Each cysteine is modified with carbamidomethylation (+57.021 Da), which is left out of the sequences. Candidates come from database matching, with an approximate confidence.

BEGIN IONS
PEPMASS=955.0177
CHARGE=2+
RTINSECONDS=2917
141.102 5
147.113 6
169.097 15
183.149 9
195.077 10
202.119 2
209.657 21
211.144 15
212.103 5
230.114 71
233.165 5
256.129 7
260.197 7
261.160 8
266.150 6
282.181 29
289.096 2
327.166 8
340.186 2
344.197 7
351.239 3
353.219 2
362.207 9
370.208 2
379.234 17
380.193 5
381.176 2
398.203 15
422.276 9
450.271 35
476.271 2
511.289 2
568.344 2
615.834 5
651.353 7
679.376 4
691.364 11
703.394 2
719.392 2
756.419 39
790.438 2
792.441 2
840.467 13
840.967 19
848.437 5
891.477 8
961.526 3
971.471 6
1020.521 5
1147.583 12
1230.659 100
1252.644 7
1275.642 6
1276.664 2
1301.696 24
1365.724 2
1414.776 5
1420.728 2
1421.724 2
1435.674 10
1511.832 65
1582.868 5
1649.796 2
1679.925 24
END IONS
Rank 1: TQPAPLAPLETVSQTDIK, 99%
Error: +0.2 ppm
Bond coverage: 13 of 17
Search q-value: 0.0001
Protein: CRISPR-associated RAMP Cmr3 (sll7089, Q6ZEA9)
Protein positions: 101-118
Protein's organism: Synechocystis sp.
Order taken from the database: T1-Q2, P8-L9, S13-Q14, T15-D16
Annotated peaks:
141.102,int. PA-CO
147.113,y(1)+
169.097,int. PA
183.149,int. PL-CO
202.119,a(2)+
211.144,int. PL
212.103,b(2)-H2O+
230.114,b(2)+
260.197,y(2)+
266.150,int. PAP
282.181,int. APL
327.166,b(3)+
340.186,int. PLE
353.219,int. APLA
370.208,a(4)+
379.234,int. PAPL
380.193,b(4)-H2O+
381.176,b(4)-NH3+
398.203,b(4)+
450.271,int. PAPLA
476.271,y(4)+
615.834,y(11)++
651.353,y(12)++
679.376,b(7)+
691.364,y(6)+
756.419,y(14)++
790.438,y(7)+
840.467,y(16)++
840.967,y(16)++ iso1
891.477,y(8)+
1020.521,y(9)+
1230.659,y(11)+
1301.696,y(12)+
1414.776,y(13)+
1511.832,y(14)+
1582.868,y(15)+
1679.925,y(16)+

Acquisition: The sample material stems from Synechocystis sp. PCC 6803 substr. GT-I. Recorded for this sample: strain: PCC 6803 substrain GT-I; material: cells; medium: BG-11; setting: turbidostat photobioreactor, artificial day-night light regime, 7% CO2. Digested with trypsin. Acquisition details: instrument Q Exactive HF, fragmentation HCD.